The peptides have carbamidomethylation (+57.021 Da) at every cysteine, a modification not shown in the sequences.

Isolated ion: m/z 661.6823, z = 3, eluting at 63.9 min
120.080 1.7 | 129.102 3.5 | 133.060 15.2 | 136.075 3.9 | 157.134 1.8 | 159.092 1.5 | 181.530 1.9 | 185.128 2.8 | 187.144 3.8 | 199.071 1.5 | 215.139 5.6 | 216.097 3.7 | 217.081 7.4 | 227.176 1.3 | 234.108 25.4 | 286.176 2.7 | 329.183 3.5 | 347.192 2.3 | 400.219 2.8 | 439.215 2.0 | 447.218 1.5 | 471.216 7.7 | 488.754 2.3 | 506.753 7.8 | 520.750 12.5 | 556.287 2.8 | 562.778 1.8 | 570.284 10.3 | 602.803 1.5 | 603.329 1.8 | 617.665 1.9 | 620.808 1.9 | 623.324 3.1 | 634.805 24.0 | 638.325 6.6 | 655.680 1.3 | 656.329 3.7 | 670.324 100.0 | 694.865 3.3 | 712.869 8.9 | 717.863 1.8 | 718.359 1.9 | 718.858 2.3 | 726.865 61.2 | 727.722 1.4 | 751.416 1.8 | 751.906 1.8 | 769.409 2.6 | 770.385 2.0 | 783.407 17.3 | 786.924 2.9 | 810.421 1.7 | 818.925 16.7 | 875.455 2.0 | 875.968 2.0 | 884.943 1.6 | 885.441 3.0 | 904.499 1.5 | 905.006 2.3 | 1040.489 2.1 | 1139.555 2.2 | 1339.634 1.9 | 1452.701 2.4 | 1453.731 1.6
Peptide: SLREHM[Oxidation]GNVVEALIALTN
Est. probability: 99%
Alternatives: none
Mods: oxidation on M6 | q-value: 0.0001 | Protein's organism: Homo sapiens | Precursor neutral mass: 1982.025 Da
Identified fragments: 133.060 = y1 | 157.134 = internal AL-CO | 185.128 = internal AL | 187.144 = internal LT-CO | 215.139 = internal LT | 216.097 = y2-H2O | 217.081 = y2-NH3 | 227.176 = internal LI | 234.108 = y2 | 286.176 = internal ALT | 329.183 = y3-H2O | 347.192 = y3 | 400.219 = y4-H2O | 471.216 = b8++ | 520.750 = b9++ | 570.284 = b10++ | 623.324 = b5 | 634.805 = b11++ | 655.680 = precursor-H2O+++ | 670.324 = b12++ | 717.863 = b13-H2O++ | 718.359 = b13-NH3++ | 718.858 = b13-NH3++ isotope | 726.865 = b13++ | 783.407 = b14++ | 818.925 = b15++ | 1040.489 = b9 | 1139.555 = b10 | 1339.634 = b12

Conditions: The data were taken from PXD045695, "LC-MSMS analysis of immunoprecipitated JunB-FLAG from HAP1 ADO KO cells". Origin (species): Homo sapiens. Conditions of this sample: strain: HAP1; material: cells; genotype: ADO knockout, transfected with JUNB-FLAG plasmid; health: chronic myelogenous leukemia derived cell line; treatment: non-targeting control siRNA; dose: 25 nM siRNA; medium: IMDM; extract: JUNB-FLAG immunoprecipitation (Flag-Trap), Arg-C digest. Measured on Orbitrap Eclipse (HCD).